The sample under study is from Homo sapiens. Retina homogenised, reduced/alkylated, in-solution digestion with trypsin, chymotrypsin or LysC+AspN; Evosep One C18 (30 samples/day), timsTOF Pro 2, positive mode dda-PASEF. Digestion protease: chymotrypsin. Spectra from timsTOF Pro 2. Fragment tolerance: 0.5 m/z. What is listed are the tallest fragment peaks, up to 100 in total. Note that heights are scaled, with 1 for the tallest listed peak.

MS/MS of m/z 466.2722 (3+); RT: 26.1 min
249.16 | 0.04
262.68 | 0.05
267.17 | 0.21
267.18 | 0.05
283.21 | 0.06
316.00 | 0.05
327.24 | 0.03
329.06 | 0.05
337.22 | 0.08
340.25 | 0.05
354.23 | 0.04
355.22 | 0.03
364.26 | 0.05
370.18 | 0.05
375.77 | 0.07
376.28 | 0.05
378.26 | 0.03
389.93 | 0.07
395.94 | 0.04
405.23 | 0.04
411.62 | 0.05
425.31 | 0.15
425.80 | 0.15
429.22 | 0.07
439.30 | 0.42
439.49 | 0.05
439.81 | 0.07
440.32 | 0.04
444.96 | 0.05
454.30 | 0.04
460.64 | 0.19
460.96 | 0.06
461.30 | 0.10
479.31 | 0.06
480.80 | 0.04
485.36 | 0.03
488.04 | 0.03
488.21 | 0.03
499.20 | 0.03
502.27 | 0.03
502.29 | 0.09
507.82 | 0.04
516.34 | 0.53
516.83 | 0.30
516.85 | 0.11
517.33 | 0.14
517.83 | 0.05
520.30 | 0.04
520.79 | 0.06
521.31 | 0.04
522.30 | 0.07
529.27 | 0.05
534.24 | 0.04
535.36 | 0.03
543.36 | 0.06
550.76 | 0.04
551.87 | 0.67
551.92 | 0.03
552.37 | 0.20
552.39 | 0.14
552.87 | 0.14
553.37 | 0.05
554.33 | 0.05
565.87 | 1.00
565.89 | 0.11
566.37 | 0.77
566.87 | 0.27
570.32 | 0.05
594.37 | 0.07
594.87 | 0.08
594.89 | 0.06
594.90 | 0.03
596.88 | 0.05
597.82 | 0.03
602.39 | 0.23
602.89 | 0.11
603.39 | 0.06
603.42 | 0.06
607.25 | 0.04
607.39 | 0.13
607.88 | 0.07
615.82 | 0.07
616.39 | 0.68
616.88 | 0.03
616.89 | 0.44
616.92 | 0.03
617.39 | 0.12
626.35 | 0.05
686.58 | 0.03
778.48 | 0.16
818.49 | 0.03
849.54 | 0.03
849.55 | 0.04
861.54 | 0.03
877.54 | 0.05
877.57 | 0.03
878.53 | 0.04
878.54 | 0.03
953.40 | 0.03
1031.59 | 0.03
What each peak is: y2 = 267.17 | y5 = 520.30 | b7 = 778.48 | b8 = 877.54 | b8++ = 439.30 | b10 = 1031.59 | b10++ = 516.34 | b11++ = 565.87 | b12++ = 616.39 | y5-H2O = 502.29 | b12-H2O++ = 607.39 | p-H2O+++ = 460.64
Proposed sequence: RRTVPPAVPGVTF
Estimated probability: 99%
Calculated monoisotopic mass: 1395.7987 Da
Precursor error: -2.8 ppm
Cleavages seen: 5 of 12